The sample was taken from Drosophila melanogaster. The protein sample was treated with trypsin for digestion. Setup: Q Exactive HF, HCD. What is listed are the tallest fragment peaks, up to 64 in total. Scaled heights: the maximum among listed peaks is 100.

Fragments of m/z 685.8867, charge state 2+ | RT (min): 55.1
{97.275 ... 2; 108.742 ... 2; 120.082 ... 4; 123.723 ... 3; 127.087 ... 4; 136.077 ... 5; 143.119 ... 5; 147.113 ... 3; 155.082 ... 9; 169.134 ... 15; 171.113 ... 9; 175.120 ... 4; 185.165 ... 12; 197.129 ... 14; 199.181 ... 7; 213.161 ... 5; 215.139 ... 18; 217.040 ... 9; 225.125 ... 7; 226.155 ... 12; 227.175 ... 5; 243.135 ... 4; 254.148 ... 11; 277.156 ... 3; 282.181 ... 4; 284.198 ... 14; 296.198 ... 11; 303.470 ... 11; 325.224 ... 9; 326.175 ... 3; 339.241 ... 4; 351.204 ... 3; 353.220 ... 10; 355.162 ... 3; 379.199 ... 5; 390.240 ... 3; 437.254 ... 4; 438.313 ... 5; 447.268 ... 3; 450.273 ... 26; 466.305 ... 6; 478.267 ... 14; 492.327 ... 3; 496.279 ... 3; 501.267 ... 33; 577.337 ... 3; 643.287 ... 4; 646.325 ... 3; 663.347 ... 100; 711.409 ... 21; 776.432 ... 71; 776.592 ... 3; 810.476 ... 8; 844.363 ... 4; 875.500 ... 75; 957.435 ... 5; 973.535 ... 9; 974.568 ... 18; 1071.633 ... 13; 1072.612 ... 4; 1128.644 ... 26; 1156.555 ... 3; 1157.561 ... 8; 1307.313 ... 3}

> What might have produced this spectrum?
- ELGPVVIPEVYR (prob. 99%)

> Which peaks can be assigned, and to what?
127.087,internal GP-28
136.077,Imm-Y
143.119,internal LG-28
155.082,internal GP
169.134,internal PV-28
171.113,internal LG
175.120,y1
185.165,internal VI-28
197.129,internal PV
213.161,internal VI
215.139,a2
225.125,b2-18
243.135,b2
296.198,internal PVV
326.175,internal PEV
353.220,internal GPVV
379.199,b4-18
437.254,y3
478.267,b5-18
496.279,b5
577.337,b6-18
646.325,y5-17
663.347,y5
776.432,y6
875.500,y7
974.568,y8
1071.633,y9
1128.644,y10

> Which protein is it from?
Importin-9 (Ipo9, Q9VGP4), residues 176 to 187.

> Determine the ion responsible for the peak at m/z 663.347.
At m/z 663.347: y5, corresponding to the last 5 residues (PEVYR), charge 1+.

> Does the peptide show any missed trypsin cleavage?
No site was missed.

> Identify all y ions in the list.
y1, y3, y5, y6, y7, y8, y9 and y10.